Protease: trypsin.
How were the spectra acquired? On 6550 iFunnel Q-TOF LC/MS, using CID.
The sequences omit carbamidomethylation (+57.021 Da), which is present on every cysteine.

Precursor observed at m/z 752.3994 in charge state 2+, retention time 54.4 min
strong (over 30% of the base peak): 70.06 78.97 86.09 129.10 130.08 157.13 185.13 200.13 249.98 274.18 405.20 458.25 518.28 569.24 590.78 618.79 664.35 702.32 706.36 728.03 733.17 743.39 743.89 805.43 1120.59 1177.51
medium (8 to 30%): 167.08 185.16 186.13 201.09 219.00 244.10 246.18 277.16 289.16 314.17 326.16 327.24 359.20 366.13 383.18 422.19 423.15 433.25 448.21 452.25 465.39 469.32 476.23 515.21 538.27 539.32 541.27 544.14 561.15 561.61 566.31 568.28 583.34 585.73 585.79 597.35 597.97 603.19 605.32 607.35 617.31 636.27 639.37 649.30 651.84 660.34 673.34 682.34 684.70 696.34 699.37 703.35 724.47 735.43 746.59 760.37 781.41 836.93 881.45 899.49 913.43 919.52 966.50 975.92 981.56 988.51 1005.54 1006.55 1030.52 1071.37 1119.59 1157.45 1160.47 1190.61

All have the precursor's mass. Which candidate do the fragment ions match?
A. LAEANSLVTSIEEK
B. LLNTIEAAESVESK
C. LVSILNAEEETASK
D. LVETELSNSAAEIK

A, namely LAEANSLVTSIEEK. Tally of matched b and y ions: 13 for A, 0 for B, 0 for C and 0 for D.

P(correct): 99%
Marked peaks: 405.20: y3+, 518.28: y4+, 605.32: y5+, 706.36: y6+, 805.43: y7+, 1005.54: y9+, 1119.59: y10+, 1190.61: y11+, 660.34: y12++, 185.13: b2+, 314.17: b3+, 699.37: b7+, 899.49: b9+, 988.51: y9-NH3+, 568.28: b6-H2O+, 682.34: b7-NH3+, 781.41: b8-NH3+, 157.13: a2+, 743.39: prec-H2O++, 743.89: prec-NH3++, 86.09: imm(L/I)